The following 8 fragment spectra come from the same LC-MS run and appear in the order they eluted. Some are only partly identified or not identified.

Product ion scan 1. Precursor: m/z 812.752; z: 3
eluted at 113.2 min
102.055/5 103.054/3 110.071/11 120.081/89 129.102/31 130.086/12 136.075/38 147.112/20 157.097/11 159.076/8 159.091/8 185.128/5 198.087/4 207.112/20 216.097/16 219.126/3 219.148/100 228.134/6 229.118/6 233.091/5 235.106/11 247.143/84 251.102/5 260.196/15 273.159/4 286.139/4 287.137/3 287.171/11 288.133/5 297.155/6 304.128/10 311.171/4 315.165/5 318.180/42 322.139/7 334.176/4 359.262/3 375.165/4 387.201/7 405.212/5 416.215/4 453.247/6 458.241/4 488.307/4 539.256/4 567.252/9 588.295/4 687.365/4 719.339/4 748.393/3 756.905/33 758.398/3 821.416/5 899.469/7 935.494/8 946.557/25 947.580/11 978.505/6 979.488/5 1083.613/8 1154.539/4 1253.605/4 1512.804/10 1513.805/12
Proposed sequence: FVAYSAGVEP(ox)SASAHPFTLEVLK (65%)
Labelled peaks:
102.055/5[imm. E] 103.054/3[unknown] 110.071/11[imm. H] 120.081/89[imm. F] 129.102/31[y1-H2O] 130.086/12[y1-NH3] 136.075/38[imm. Y] 147.112/20[y1] 157.097/11[int. GV] 159.076/8[int. SA] 159.091/8[unknown] 185.128/5[unknown] 198.087/4[int. SAG-H2O] 207.112/20[int. AY-CO] 216.097/16[int. SAG] 219.126/3[unknown] 219.148/100[a2] 228.134/6[int. AGV] 229.118/6[int. VE] 233.091/5[int. YS-H2O] 235.106/11[int. AY] 247.143/84[b2] 251.102/5[int. YS] 260.196/15[y2] 273.159/4[unknown] 286.139/4[int. GVE] 287.137/3[unknown] 287.171/11[unknown] 288.133/5[unknown] 297.155/6[unknown] 304.128/10[int. AYS-H2O] 311.171/4[unknown] 315.165/5[int. SAGV] 318.180/42[b3] 322.139/7[int. AYS] 334.176/4[int. VAY] 359.262/3[y3] 375.165/4[unknown] 387.201/7[unknown] 405.212/5[unknown] 416.215/4[unknown] 453.247/6[unknown] 458.241/4[unknown] 488.307/4[y4] 539.256/4[unknown] 567.252/9[int. P(ox)SASAH] 588.295/4[unknown] 687.365/4[int. PFTLEV] 719.339/4[unknown] 748.393/3[y14-NH3++] 756.905/33[y14++] 758.398/3[unknown] 821.416/5[unknown] 899.469/7[y17++] 935.494/8[unknown] 946.557/25[y8] 947.580/11[unknown] 978.505/6[y19++] 979.488/5[unknown] 1083.613/8[y9] 1154.539/4[unknown] 1253.605/4[unknown] 1512.804/10[y14] 1513.805/12[y14 M+1]

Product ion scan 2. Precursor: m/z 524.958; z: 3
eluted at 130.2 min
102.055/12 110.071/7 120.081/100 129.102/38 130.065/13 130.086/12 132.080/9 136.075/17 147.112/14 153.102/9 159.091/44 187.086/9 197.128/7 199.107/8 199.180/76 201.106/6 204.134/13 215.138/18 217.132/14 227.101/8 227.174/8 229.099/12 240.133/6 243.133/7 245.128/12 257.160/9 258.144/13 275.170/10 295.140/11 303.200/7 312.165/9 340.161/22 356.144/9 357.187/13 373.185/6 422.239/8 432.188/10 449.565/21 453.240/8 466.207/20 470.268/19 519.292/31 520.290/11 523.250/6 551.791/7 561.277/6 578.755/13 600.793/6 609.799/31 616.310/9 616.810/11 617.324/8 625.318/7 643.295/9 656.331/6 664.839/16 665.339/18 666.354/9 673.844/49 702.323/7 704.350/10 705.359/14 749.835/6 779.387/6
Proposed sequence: LIPEELVPVEIVGK and a calcium ion in place of two protons (+37.947 Da), position not fixed by the fragments (40%)
Labelled peaks:
102.055/12[imm. E] 110.071/7[unknown] 120.081/100[unknown] 129.102/38[y1-H2O] 130.065/13[unknown] 130.086/12[y1-NH3] 132.080/9[unknown] 136.075/17[unknown] 147.112/14[y1] 153.102/9[unknown] 159.091/44[unknown] 187.086/9[unknown] 197.128/7[unknown] 199.107/8[unknown] 199.180/76[a2] 201.106/6[unknown] 204.134/13[y2] 215.138/18[unknown] 217.132/14[unknown] 227.101/8[unknown] 227.174/8[b2] 229.099/12[unknown] 240.133/6[unknown] 243.133/7[unknown] 245.128/12[unknown] 257.160/9[unknown] 258.144/13[unknown] 275.170/10[unknown] 295.140/11[unknown] 303.200/7[y3] 312.165/9[unknown] 340.161/22[unknown] 356.144/9[int. PEE] 357.187/13[unknown] 373.185/6[unknown] 422.239/8[unknown] 432.188/10[unknown] 449.565/21[y12+++] 453.240/8[unknown] 466.207/20[unknown] 470.268/19[unknown] 519.292/31[unknown] 520.290/11[unknown] 523.250/6[unknown] 551.791/7[y10-H2O++] 561.277/6[unknown] 578.755/13[unknown] 600.793/6[unknown] 609.799/31[unknown] 616.310/9[y11-H2O++] 616.810/11[y11-NH3++] 617.324/8[unknown] 625.318/7[y11++] 643.295/9[unknown] 656.331/6[unknown] 664.839/16[y12-H2O++] 665.339/18[y12-H2O++ M+1] 666.354/9[unknown] 673.844/49[y12++] 702.323/7[unknown] 704.350/10[unknown] 705.359/14[unknown] 749.835/6[unknown] 779.387/6[y7]

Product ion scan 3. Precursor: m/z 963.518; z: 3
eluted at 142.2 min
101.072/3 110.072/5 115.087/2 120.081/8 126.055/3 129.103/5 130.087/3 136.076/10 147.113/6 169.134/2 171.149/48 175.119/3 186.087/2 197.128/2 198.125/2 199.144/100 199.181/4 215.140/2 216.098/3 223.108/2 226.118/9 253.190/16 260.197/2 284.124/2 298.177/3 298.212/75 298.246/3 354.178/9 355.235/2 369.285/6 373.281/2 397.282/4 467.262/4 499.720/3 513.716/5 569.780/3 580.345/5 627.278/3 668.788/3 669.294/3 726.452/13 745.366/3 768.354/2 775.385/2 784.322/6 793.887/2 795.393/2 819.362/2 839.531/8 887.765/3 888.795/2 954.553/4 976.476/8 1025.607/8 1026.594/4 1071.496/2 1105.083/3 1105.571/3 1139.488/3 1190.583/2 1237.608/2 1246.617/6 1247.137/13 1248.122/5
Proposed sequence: VVVVPADDRNN(deam)GNAINTLADLPQQLIK (65%) / VVVVPADDRN(deam)NGNAINTLADLPQQLIK (15%)
The site of the modification is ambiguous.
Labelled peaks (first sequence):
101.072/3[imm. Q] 110.072/5[unknown] 115.087/2[unknown] 120.081/8[unknown] 126.055/3[unknown] 129.103/5[y1-H2O] 130.087/3[y1-NH3] 136.076/10[unknown] 147.113/6[y1] 169.134/2[int. VP-CO] 171.149/48[a2] 175.119/3[unknown] 186.087/2[int. NA] 197.128/2[int. VP] 198.125/2[int. PQ-CO] 199.144/100[b2] 199.181/4[unknown] 215.140/2[int. TL] 216.098/3[int. NT] 223.108/2[unknown] 226.118/9[int. PQ] 253.190/16[unknown] 260.197/2[y2] 284.124/2[int. PAD] 298.177/3[unknown] 298.212/75[b3] 298.246/3[unknown] 354.178/9[int. PQQ] 355.235/2[int. QLI] 369.285/6[a4] 373.281/2[y3] 397.282/4[b4] 467.262/4[b9-H2O++] 499.720/3[unknown] 513.716/5[unknown] 569.780/3[unknown] 580.345/5[int. PQQLI] 627.278/3[unknown] 668.788/3[unknown] 669.294/3[int. PADDRN] 726.452/13[y6] 745.366/3[unknown] 768.354/2[unknown] 775.385/2[unknown] 784.322/6[unknown] 793.887/2[unknown] 795.393/2[unknown] 819.362/2[unknown] 839.531/8[y7] 887.765/3[unknown] 888.795/2[unknown] 954.553/4[y8] 976.476/8[unknown] 1025.607/8[y9] 1026.594/4[unknown] 1071.496/2[unknown] 1105.083/3[y20++] 1105.571/3[unknown] 1139.488/3[unknown] 1190.583/2[unknown] 1237.608/2[b12] 1246.617/6[unknown] 1247.137/13[unknown] 1248.122/5[unknown]

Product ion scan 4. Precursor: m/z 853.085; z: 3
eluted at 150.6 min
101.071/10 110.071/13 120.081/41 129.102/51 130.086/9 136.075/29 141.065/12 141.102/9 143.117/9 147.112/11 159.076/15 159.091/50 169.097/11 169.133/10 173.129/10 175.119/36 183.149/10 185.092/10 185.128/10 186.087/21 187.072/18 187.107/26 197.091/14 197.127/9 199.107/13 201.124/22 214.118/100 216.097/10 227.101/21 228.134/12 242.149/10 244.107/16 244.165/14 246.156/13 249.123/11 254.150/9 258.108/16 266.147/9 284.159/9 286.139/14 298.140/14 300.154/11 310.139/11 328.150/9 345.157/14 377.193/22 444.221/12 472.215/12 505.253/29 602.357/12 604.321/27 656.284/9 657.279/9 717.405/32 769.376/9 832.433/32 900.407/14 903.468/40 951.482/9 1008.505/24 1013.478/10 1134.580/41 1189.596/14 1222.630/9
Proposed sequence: VNMPETAEQLLADNQADLVQMAR (90%)
Mods: none; Monoisotopic mass: 2556.2312 Da; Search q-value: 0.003
Labelled peaks:
101.071/10[imm. Q] 110.071/13[unknown] 120.081/41[unknown] 129.102/51[unknown] 130.086/9[unknown] 136.075/29[unknown] 141.065/12[unknown] 141.102/9[unknown] 143.117/9[unknown] 147.112/11[unknown] 159.076/15[unknown] 159.091/50[unknown] 169.097/11[unknown] 169.133/10[unknown] 173.129/10[unknown] 175.119/36[y1] 183.149/10[unknown] 185.092/10[unknown] 185.128/10[unknown] 186.087/21[unknown] 187.072/18[unknown] 187.107/26[unknown] 197.091/14[b2-NH3] 197.127/9[unknown] 199.107/13[unknown] 201.124/22[unknown] 214.118/100[b2] 216.097/10[unknown] 227.101/21[unknown] 228.134/12[unknown] 242.149/10[unknown] 244.107/16[unknown] 244.165/14[unknown] 246.156/13[y2] 249.123/11[unknown] 254.150/9[unknown] 258.108/16[unknown] 266.147/9[unknown] 284.159/9[unknown] 286.139/14[unknown] 298.140/14[unknown] 300.154/11[int. LAD] 310.139/11[int. PET-H2O] 328.150/9[int. PET] 345.157/14[b3] 377.193/22[y3] 444.221/12[unknown] 472.215/12[unknown] 505.253/29[y4] 602.357/12[unknown] 604.321/27[y5] 656.284/9[int. PETAEQ] 657.279/9[unknown] 717.405/32[y6] 769.376/9[unknown] 832.433/32[y7] 900.407/14[unknown] 903.468/40[y8] 951.482/9[unknown] 1008.505/24[unknown] 1013.478/10[unknown] 1134.580/41[unknown] 1189.596/14[unknown] 1222.630/9[unknown]

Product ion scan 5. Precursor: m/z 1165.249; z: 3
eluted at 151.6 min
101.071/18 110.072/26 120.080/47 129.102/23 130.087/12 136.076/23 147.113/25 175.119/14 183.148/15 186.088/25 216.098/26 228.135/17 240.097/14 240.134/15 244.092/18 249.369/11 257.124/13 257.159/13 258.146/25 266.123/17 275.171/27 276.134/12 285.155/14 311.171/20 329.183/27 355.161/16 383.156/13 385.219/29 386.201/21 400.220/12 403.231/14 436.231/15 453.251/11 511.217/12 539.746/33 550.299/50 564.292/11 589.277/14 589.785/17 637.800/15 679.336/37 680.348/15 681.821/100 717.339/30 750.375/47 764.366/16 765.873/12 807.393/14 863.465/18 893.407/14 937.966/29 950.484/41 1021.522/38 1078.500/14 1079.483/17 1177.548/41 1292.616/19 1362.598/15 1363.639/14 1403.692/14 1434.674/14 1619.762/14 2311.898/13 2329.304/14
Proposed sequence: HQGLQAEENAVNAALTNLAQQN(deam)GVASLAEFQQK (70%) / HQGLQAEENAVNAALTNLAQQNGVASLAEFQQK via the M+1 peak (10%)
The extra dalton could be deamidation or an isotope peak.
Labelled peaks (first sequence):
101.071/18[imm. Q] 110.072/26[imm. H] 120.080/47[imm. F] 129.102/23[y1-H2O] 130.087/12[y1-NH3] 136.076/23[unknown] 147.113/25[y1] 175.119/14[unknown] 183.148/15[unknown] 186.088/25[int. QG] 216.098/26[int. TN] 228.135/17[int. NL] 240.097/14[unknown] 240.134/15[unknown] 244.092/18[int. EN] 249.369/11[unknown] 257.124/13[int. QQ] 257.159/13[y2-H2O] 258.146/25[y2-NH3] 266.123/17[b2] 275.171/27[y2] 276.134/12[int. FQ] 285.155/14[int. NAV] 311.171/20[int. LTN-H2O] 329.183/27[int. LTN] 355.161/16[unknown] 383.156/13[unknown] 385.219/29[y3-H2O] 386.201/21[y3-NH3] 400.220/12[int. ALTN] 403.231/14[y3] 436.231/15[b4] 453.251/11[unknown] 511.217/12[unknown] 539.746/33[b10++] 550.299/50[y4] 564.292/11[b5] 589.277/14[b11++] 589.785/17[unknown] 637.800/15[b12-NH3++] 679.336/37[y5] 680.348/15[unknown] 681.821/100[b13++] 717.339/30[b14++] 750.375/47[y6] 764.366/16[b7] 765.873/12[y14-H2O++] 807.393/14[unknown] 863.465/18[y7] 893.407/14[b8] 937.966/29[b18++] 950.484/41[y8] 1021.522/38[y9] 1078.500/14[b10] 1079.483/17[unknown] 1177.548/41[b11] 1292.616/19[unknown] 1362.598/15[unknown] 1363.639/14[unknown] 1403.692/14[y13-NH3] 1434.674/14[unknown] 1619.762/14[unknown] 2311.898/13[unknown] 2329.304/14[unknown]

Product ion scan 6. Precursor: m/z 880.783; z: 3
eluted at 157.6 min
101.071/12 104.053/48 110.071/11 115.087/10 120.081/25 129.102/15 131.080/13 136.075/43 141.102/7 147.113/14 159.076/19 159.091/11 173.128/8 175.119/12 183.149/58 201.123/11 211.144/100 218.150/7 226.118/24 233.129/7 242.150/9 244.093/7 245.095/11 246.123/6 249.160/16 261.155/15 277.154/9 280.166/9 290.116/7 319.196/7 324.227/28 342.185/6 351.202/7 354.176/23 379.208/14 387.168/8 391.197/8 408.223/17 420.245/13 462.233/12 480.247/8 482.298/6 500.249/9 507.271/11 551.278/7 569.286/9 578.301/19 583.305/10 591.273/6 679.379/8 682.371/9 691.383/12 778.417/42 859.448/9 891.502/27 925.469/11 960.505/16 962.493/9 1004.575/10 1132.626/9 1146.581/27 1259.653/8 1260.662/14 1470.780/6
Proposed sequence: EPVTAALPISGPYAM(ox)EAFGDVVFGGK via the M+1 peak (80%)
Labelled peaks:
101.071/12[unknown] 104.053/48[imm. M] 110.071/11[unknown] 115.087/10[unknown] 120.081/25[imm. F] 129.102/15[y1-H2O] 131.080/13[y3++] 136.075/43[imm. Y] 141.102/7[unknown] 147.113/14[y1] 159.076/19[unknown] 159.091/11[unknown] 173.128/8[unknown] 175.119/12[unknown] 183.149/58[unknown] 201.123/11[unknown] 211.144/100[unknown] 218.150/7[unknown] 226.118/24[unknown] 233.129/7[unknown] 242.150/9[unknown] 244.093/7[unknown] 245.095/11[unknown] 246.123/6[unknown] 249.160/16[unknown] 261.155/15[y3] 277.154/9[unknown] 280.166/9[unknown] 290.116/7[unknown] 319.196/7[unknown] 324.227/28[int. LPI] 342.185/6[unknown] 351.202/7[unknown] 354.176/23[unknown] 379.208/14[unknown] 387.168/8[unknown] 391.197/8[y4-NH3] 408.223/17[y4] 420.245/13[unknown] 462.233/12[unknown] 480.247/8[b5-H2O] 482.298/6[unknown] 500.249/9[unknown] 507.271/11[unknown] 551.278/7[b6-H2O] 569.286/9[b6] 578.301/19[unknown] 583.305/10[unknown] 591.273/6[unknown] 679.379/8[unknown] 682.371/9[b7] 691.383/12[unknown] 778.417/42[y8] 859.448/9[unknown] 891.502/27[unknown] 925.469/11[y9] 960.505/16[unknown] 962.493/9[unknown] 1004.575/10[unknown] 1132.626/9[unknown] 1146.581/27[unknown] 1259.653/8[unknown] 1260.662/14[unknown] 1470.780/6[unknown]

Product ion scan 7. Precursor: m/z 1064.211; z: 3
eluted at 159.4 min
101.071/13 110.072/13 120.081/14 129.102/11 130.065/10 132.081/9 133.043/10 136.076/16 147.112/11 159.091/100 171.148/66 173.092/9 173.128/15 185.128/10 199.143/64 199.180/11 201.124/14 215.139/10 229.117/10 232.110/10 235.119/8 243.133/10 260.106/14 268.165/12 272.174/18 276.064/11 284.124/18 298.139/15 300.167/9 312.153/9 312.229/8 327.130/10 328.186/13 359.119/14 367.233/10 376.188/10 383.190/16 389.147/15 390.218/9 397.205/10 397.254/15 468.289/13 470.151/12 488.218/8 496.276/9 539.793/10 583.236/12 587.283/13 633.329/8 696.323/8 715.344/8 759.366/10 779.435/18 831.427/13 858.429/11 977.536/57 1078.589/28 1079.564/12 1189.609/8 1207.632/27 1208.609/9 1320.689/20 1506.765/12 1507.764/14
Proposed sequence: VVLDC(cam)VTALEN(deam)GADLLWIETPTPDVAHIK (85%) / VVLDC(cam)VTALENGADLLWIETPTPDVAHIK via the M+1 peak (5%)
The extra dalton could be deamidation or an isotope peak.
Mods: carbamidomethylation on C5 and deamidation on N11; Monoisotopic mass: 3189.6268 Da
Labelled peaks (first sequence):
101.071/13[unknown] 110.072/13[imm. H] 120.081/14[unknown] 129.102/11[y1-H2O] 130.065/10[unknown] 132.081/9[unknown] 133.043/10[imm. C(cam)] 136.076/16[unknown] 147.112/11[y1] 159.091/100[imm. W] 171.148/66[a2] 173.092/9[int. TA] 173.128/15[int. VT-CO] 185.128/10[int. AL] 199.143/64[b2] 199.180/11[unknown] 201.124/14[int. VT] 215.139/10[int. LE-CO] 229.117/10[int. LD] 232.110/10[int. C(cam)V-CO] 235.119/8[unknown] 243.133/10[int. LE] 260.106/14[int. C(cam)V] 268.165/12[unknown] 272.174/18[int. LW-CO] 276.064/11[int. DC(cam)] 284.124/18[unknown] 298.139/15[unknown] 300.167/9[int. LW] 312.153/9[int. PDV] 312.229/8[b3] 327.130/10[unknown] 328.186/13[int. VLD] 359.119/14[int. N(deam)GAD] 367.233/10[unknown] 376.188/10[unknown] 383.190/16[int. PDVA] 389.147/15[int. LDC(cam)] 390.218/9[y7++] 397.205/10[int. TPTP] 397.254/15[y3] 468.289/13[y4] 470.151/12[unknown] 488.218/8[int. VLDC(cam)] 496.276/9[unknown] 539.793/10[y10++] 583.236/12[unknown] 587.283/13[b5] 633.329/8[int. PDVAHI] 696.323/8[unknown] 715.344/8[unknown] 759.366/10[unknown] 779.435/18[y7] 831.427/13[unknown] 858.429/11[b8] 977.536/57[y9] 1078.589/28[y10] 1079.564/12[unknown] 1189.609/8[y11-H2O] 1207.632/27[y11] 1208.609/9[unknown] 1320.689/20[unknown] 1506.765/12[unknown] 1507.764/14[unknown]

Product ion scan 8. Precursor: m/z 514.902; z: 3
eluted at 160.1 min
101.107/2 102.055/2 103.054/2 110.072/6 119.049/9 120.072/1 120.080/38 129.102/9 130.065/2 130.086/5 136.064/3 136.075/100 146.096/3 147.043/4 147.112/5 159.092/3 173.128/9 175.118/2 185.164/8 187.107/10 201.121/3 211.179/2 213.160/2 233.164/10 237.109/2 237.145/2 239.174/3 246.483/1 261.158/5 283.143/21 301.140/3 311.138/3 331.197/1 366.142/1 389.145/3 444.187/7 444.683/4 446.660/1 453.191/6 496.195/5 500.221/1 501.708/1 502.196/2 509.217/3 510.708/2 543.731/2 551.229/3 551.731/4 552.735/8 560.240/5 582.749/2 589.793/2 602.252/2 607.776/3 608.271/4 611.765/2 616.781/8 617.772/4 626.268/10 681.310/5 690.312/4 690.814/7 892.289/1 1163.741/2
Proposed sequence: YFIVDVGGWFSSK with a calcium ion in place of two protons (+37.947 Da); the site is not settled (25%)
Labelled peaks:
101.107/2[imm. K] 102.055/2[unknown] 103.054/2[unknown] 110.072/6[unknown] 119.049/9[unknown] 120.072/1[unknown] 120.080/38[imm. F] 129.102/9[y1-H2O] 130.065/2[unknown] 130.086/5[y1-NH3] 136.064/3[unknown] 136.075/100[imm. Y] 146.096/3[unknown] 147.043/4[unknown] 147.112/5[y1] 159.092/3[imm. W] 173.128/9[unknown] 175.118/2[unknown] 185.164/8[int. IV-CO] 187.107/10[unknown] 201.121/3[unknown] 211.179/2[unknown] 213.160/2[int. IV] 233.164/10[int. FI-CO] 237.109/2[unknown] 237.145/2[unknown] 239.174/3[unknown] 246.483/1[unknown] 261.158/5[int. FI] 283.143/21[a2] 301.140/3[unknown] 311.138/3[b2] 331.197/1[unknown] 366.142/1[unknown] 389.145/3[unknown] 444.187/7[unknown] 444.683/4[unknown] 446.660/1[unknown] 453.191/6[unknown] 496.195/5[unknown] 500.221/1[unknown] 501.708/1[unknown] 502.196/2[y9-NH3++] 509.217/3[unknown] 510.708/2[y9++] 543.731/2[unknown] 551.229/3[y10-H2O++] 551.731/4[y10-NH3++] 552.735/8[unknown] 560.240/5[y10++] 582.749/2[unknown] 589.793/2[unknown] 602.252/2[unknown] 607.776/3[y11-H2O++] 608.271/4[y11-NH3++] 611.765/2[unknown] 616.781/8[y11++] 617.772/4[unknown] 626.268/10[unknown] 681.310/5[y12-H2O++] 690.312/4[y12++] 690.814/7[unknown] 892.289/1[unknown] 1163.741/2[unknown]

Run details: Digestion protease: trypsin. Instrument and fragmentation method: Q Exactive, HCD.